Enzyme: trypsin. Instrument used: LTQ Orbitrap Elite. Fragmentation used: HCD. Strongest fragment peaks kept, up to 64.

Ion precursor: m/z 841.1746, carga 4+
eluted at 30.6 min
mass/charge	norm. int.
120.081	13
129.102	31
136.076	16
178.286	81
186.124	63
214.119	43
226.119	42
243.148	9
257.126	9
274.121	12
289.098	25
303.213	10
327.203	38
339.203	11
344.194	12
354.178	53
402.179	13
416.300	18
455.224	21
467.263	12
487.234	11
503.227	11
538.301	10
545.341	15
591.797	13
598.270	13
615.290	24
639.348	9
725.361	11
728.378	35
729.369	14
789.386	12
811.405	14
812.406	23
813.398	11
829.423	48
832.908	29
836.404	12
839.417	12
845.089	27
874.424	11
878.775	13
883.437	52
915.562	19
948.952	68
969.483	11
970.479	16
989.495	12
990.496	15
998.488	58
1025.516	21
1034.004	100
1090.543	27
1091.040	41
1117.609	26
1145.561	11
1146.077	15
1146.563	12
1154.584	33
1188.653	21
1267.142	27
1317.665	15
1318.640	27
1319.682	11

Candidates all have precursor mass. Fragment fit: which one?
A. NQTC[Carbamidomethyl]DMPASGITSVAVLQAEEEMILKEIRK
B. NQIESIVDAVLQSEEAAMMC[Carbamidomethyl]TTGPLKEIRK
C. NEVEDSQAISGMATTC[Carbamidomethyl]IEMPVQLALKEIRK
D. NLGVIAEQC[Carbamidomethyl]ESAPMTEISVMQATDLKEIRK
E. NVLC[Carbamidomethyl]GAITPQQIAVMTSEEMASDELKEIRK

Choice E (NVLC[Carbamidomethyl]GAITPQQIAVMTSEEMASDELKEIRK). Matched fragment ions of the b and y series: 3 for A, 5 for B, 3 for C, 3 for D and 25 for E.

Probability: 0.99
Fragment ions:
ion	m/z
y18^2	1034.004
y16^2	948.952
a2	186.124
y17^2	998.488
PQQ internal	354.178
y15^2	883.437
b8	829.423
b2	214.119
PQ internal	226.119
y19^2 iso1	1091.040
b3	327.203
b7	728.378
y20^2	1154.584
y1-H2O	129.102
y14^2	832.908
y19^2	1090.543
y22^3	845.089
y22^2	1267.142
y9	1117.609
C[Carbamidomethyl]GA internal	289.098
b6	615.290
b8-NH3	812.406
y10	1188.653
TPQQ internal	455.224
y7	915.562
y3	416.300
y20-NH3^2	1146.077
y4	545.341
y23^2	1317.665
b8-H2O	811.405
b6-NH3	598.270
y23^3	878.775
LC[Carbamidomethyl]GA internal	402.179
LC[Carbamidomethyl] internal	274.121
y17-H2O^2	989.495
y13^2	789.386
PQQI internal	467.263
y15-H2O^2	874.424
y11	1319.682
y20-H2O^2	1145.561
b4	487.234
PQQIA internal	538.301
y2	303.213
QQ internal	257.126